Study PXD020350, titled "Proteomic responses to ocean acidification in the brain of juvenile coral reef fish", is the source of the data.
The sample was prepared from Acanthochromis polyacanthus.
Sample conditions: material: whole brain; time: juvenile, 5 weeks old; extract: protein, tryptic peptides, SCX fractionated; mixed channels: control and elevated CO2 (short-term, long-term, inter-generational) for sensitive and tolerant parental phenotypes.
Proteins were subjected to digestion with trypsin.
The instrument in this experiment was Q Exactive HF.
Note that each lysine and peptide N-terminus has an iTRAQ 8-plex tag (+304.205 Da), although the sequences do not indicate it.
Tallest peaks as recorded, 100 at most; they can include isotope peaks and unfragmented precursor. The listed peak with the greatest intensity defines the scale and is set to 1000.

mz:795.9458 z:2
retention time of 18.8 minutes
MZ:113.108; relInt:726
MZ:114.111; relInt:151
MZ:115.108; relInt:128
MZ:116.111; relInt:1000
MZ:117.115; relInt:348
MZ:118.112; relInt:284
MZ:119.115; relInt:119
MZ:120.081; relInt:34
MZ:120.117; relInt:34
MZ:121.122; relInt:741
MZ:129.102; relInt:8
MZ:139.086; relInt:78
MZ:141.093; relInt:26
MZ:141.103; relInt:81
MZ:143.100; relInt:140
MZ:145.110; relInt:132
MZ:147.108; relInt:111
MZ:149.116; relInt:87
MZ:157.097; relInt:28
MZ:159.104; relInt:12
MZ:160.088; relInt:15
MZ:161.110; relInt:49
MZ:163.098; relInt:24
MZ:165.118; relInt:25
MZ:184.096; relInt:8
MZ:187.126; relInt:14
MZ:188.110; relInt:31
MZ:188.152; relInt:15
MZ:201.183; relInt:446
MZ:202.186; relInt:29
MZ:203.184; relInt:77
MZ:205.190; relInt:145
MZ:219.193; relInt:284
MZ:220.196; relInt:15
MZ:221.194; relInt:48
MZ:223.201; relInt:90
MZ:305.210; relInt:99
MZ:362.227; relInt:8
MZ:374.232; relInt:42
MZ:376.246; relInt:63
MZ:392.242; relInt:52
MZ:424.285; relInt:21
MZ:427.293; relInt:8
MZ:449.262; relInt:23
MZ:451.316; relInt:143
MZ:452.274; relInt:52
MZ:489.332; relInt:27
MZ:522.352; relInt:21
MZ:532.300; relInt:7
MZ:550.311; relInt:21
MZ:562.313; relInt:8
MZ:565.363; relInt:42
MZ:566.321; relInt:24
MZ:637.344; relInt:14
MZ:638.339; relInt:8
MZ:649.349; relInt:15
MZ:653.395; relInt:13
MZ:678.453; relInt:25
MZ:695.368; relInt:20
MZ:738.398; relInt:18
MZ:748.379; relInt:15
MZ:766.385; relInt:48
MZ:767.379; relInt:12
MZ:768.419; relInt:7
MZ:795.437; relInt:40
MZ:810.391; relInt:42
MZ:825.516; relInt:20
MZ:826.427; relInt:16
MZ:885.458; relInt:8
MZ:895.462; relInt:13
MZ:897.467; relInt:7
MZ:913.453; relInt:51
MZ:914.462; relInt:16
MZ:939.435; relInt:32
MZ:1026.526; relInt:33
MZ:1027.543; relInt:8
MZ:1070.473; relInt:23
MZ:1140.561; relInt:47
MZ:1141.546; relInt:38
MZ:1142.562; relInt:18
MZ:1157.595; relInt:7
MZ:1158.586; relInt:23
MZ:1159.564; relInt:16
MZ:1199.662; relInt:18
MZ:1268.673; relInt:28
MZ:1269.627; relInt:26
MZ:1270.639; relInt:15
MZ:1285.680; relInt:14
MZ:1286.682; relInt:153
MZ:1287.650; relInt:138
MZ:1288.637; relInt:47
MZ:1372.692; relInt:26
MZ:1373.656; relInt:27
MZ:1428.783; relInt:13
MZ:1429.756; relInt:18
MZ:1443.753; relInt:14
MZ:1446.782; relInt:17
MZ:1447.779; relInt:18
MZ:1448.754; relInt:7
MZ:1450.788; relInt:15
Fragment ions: 451.316 y1 +K | 565.363 y2 +N | 678.453 y3 +L | 825.516 y4 +F | 1199.662 y8 | 392.242 b1 +S | 449.262 b2 +G | 550.311 b3 +T | 637.344 b4 +S | 766.385 b5 +E | 913.453 b6 +F | 1026.526 b7 +L | 1140.561 b8 +N | 532.300 b3-H2O | 748.379 b5-H2O | 895.462 b6-H2O | 885.458 a6 | 305.210 cleaved tag | 113.108 tag reporter | 114.111 tag reporter | 115.108 tag reporter | 116.111 tag reporter | 117.115 tag reporter | 118.112 tag reporter | 119.115 tag reporter | 120.117 tag reporter | 121.122 tag reporter | 914.462 b6 13C
Likeliest peptide: SGTSEFLNK, strong
Modifications: only the fixed ones
Molecular formula: C56[13C]14H115N17[15N]2O22
Calculated mass: 1589.8874 Da
Error: -6.5 ppm
Intensity explained: 56%
Backbone bonds with an ion: 8 of 8
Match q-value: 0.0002
Source protein: Endoplasmin (A0A3Q1HP72)
Protein positions: 169-177
Species: Acanthochromis polyacanthus
Stretches of unproven order: none